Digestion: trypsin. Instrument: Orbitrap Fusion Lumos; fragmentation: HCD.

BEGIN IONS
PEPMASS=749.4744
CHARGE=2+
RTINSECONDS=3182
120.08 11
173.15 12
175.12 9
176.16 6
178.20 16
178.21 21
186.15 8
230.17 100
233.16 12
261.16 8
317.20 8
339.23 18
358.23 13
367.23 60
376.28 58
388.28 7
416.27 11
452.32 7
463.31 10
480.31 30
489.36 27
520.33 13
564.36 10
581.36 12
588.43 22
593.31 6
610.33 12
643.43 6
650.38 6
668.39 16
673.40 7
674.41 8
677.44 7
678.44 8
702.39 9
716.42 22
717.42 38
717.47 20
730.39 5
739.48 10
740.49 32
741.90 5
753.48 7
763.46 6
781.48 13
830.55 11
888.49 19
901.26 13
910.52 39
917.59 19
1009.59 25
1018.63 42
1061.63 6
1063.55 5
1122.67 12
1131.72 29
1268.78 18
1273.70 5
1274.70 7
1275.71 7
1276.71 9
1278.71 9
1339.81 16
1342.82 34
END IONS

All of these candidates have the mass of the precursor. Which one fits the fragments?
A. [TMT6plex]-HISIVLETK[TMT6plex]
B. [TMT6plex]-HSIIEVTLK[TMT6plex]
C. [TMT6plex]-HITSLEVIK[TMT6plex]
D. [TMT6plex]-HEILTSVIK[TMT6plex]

C. Per candidate, the matched b and y ions number 6 for A, 6 for B, 16 for C and 8 for D.

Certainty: very high
Fragment matches: 230.17 is intact tag | 339.23 is a1 | 367.23 is b1 | 376.28 is y1 | 452.32 is a2 | 480.31 is b2 | 489.36 is y2 | 581.36 is b3 | 588.43 is y3 | 650.38 is b4-H2O | 668.39 is b4 | 717.47 is y4 | 753.48 is a5 | 763.46 is b5-H2O | 781.48 is b5 | 830.55 is y5 | 910.52 is b6 | 917.59 is y6 | 1009.59 is b7 | 1018.63 is y7 | 1122.67 is b8 | 1131.72 is y8